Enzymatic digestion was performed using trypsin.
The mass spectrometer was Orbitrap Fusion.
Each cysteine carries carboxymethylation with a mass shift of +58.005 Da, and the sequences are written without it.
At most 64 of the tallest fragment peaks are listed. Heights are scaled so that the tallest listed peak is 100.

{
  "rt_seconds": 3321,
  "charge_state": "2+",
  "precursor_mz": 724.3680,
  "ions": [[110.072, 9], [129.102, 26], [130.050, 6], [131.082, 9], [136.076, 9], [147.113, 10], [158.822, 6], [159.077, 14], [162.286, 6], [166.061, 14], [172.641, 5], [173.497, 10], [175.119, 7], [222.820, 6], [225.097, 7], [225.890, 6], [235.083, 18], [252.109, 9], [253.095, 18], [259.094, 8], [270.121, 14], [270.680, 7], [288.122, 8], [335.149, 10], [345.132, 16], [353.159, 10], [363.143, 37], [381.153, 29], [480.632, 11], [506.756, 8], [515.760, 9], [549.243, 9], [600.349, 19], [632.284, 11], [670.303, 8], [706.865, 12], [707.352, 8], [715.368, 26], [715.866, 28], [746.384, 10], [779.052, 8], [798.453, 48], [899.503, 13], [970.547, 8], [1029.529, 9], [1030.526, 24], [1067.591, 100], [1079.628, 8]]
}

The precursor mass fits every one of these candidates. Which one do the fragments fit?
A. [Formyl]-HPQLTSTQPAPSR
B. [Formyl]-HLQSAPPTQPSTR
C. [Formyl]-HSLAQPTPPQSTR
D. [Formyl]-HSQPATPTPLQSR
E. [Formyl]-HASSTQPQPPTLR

It is D, [Formyl]-HSQPATPTPLQSR. Matching b and y ions: 2 for A, 2 for B, 3 for C, 10 for D and 2 for E.

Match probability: 0.85
Ions assigned:
  1067.59 y10
  798.45 y7
  363.14 b3-H2O
  381.15 b3
  715.87 prec-NH3^2
  715.37 prec-H2O^2
  600.35 y5
  253.10 b2
  235.08 b2-H2O
  166.06 b1
  899.50 y8
  632.28 b6-H2O
  353.16 a3
  110.07 immonium H
  549.24 b5
  970.55 y9
  175.12 y1
  225.10 a2